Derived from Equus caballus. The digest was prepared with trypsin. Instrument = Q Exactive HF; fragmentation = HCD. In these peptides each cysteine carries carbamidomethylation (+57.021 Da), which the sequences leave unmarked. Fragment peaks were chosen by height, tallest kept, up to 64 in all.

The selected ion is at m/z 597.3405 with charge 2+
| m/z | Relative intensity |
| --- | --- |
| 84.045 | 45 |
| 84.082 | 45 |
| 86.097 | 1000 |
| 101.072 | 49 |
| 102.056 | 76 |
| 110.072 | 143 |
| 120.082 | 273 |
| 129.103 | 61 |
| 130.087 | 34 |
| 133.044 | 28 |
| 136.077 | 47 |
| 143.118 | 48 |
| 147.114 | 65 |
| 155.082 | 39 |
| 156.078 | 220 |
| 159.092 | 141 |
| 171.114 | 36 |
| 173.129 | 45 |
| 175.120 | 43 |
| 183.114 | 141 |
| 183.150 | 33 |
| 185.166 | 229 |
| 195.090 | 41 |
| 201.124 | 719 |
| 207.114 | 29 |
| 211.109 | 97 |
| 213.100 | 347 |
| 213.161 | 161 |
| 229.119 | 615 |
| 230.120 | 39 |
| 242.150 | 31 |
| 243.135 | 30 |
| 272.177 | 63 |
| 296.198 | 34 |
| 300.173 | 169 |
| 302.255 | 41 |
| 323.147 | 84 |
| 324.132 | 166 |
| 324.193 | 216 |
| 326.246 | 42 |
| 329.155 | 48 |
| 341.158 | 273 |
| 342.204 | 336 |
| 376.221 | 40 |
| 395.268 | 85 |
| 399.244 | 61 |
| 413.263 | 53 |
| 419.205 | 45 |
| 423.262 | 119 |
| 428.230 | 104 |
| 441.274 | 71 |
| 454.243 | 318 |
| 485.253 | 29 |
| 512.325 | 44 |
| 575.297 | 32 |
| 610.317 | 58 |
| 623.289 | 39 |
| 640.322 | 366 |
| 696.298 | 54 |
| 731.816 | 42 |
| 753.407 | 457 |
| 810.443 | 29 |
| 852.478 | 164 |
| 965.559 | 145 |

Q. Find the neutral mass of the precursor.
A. Result 1192.666 Da; calc: (m/z − 1.00728) × 2.

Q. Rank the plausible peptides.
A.
* EVLVLWLQGH [99%]

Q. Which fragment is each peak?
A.
ion	m/z
imm(L/I)	86.097
a2	201.124
b2	229.119
y6	753.407
y5	640.322
y2	213.100
b3	342.204
y4	454.243
y3	341.158
int. VL-CO	185.166
y1	156.078
b3-H2O	324.193
int. LW	300.173
y3-NH3	324.132
y7	852.478
int. VL	213.161
y8	965.559
imm(H)	110.072
imm(W)	159.092
b4-H2O	423.262
int. WLQ	428.230
b2-H2O	211.109
y3-H2O	323.147
a1	102.056
b4	441.274
int. LW-CO	272.177
int. VLW	399.244
imm(Q)	101.072
imm(E-H2O)	84.045
int. LVLW	512.325
int. LVL	326.246
y2-H2O	195.090
int. LQ	242.150
int. WLQG	485.253

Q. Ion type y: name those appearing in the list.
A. y1, y2, y3, y4, y5, y6, y7 and y8.

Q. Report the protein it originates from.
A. Ig-like domain-containing protein (A0A9L0SDG9), residues 291 to 300 (other genes whose proteins hold it: 8).

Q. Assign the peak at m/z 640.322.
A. Peak at m/z 640.322, assigned y5: the last 5 residues (WLQGH), charge 1+.